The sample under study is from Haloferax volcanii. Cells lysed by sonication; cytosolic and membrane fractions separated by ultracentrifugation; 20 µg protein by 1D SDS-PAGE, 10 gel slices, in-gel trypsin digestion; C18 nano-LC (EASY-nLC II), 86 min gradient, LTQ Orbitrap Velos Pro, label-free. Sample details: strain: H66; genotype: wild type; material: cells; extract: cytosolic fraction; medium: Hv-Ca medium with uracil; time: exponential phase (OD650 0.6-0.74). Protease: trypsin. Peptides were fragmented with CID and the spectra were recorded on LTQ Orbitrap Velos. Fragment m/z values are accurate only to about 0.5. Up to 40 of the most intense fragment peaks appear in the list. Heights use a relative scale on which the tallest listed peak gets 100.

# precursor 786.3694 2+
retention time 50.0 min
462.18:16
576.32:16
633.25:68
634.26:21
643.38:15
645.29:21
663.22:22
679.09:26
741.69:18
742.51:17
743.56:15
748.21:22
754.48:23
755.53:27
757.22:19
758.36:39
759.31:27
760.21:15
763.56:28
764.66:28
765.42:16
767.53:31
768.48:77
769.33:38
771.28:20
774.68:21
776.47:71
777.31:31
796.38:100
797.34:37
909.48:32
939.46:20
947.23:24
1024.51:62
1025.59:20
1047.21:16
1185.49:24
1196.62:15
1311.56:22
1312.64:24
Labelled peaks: [(462.18, "y(4)+"), (576.32, "y(6)+ +GG"), (633.25, "y(7)+ +G"), (796.38, "y(8)+ +Y"), (909.48, "y(9)+ +I"), (1024.51, "y(10)+ +D"), (1196.62, "y(12)+ +TA"), (1311.56, "y(13)+ +D"), (663.22, "b(6)+"), (776.47, "b(7)+ +I"), (939.46, "b(8)+ +Y"), (645.29, "b(6)-H2O+"), (758.36, "b(7)-H2O+"), (634.26, "y(7)+ 13C"), (797.34, "y(8)+ 13C"), (1025.59, "y(10)+ 13C")]
Best match: FIDTADIYGGGASER
Conf.: almost certain
PTMs: none | Elemental formula: C68H102N18O25 | Calculated monoisotopic mass: 1570.7264 Da | Share of listed intensity explained: 49% | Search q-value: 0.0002